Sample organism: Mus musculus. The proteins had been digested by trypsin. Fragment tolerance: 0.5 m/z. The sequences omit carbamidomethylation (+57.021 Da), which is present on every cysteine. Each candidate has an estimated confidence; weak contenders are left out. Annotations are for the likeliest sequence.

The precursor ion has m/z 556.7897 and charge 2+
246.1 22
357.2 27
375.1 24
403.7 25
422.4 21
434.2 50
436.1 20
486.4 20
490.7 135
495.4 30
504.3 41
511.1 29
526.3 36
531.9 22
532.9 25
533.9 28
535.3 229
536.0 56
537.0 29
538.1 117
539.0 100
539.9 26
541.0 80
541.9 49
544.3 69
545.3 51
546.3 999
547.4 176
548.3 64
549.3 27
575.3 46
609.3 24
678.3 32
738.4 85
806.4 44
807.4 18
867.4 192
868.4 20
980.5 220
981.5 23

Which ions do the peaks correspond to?
246.1,y2
357.2,y3-H2O
375.1,y3
490.7,b8 2+
504.3,b4
538.1,y4
575.3,b5
609.3,y5
738.4,b6
867.4,b7
980.5,b8
981.5,b8 iso1

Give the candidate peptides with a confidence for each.
RAYIAYELN
Confidence: near certain, 99%

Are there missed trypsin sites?
1 (after R1).